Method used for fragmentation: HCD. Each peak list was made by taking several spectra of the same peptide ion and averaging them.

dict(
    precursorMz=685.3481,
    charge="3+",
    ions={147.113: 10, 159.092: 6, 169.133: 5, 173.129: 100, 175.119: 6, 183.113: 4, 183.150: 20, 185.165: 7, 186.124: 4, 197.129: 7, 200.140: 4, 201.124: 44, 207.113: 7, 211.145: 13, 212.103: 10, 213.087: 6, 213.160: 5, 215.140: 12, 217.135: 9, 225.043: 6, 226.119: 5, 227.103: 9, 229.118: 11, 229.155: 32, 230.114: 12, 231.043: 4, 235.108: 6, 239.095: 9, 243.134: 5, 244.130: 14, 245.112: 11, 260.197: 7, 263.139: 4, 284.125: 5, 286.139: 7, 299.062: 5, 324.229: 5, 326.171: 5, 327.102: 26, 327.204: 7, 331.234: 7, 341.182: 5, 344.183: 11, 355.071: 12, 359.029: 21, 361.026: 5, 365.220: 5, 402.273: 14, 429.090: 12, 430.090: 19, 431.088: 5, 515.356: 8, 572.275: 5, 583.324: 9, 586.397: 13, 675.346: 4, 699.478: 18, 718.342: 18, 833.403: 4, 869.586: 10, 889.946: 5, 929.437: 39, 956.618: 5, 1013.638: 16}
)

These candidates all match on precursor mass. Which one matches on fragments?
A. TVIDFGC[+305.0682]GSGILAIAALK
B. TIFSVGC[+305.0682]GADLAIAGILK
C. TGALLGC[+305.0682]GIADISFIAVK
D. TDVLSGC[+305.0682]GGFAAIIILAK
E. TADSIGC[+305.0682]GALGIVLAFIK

Candidate A, TVIDFGC[+305.0682]GSGILAIAALK. For the b and y ions, the match counts are 11 for A, 3 for B, 2 for C, 2 for D and 3 for E.

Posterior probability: 99%
Fragment matches:
147.113 → y1 +K
260.197 → y2 +L
331.234 → y3 +A
402.273 → y4 +A
515.356 → y5 +I
586.397 → y6 +A
699.478 → y7 +L
869.586 → y9 +GI
956.618 → y10 +S
1013.638 → y11 +G
201.124 → b2 +TV
183.113 → b2-H2O
173.129 → a2
327.204 → int. AIAA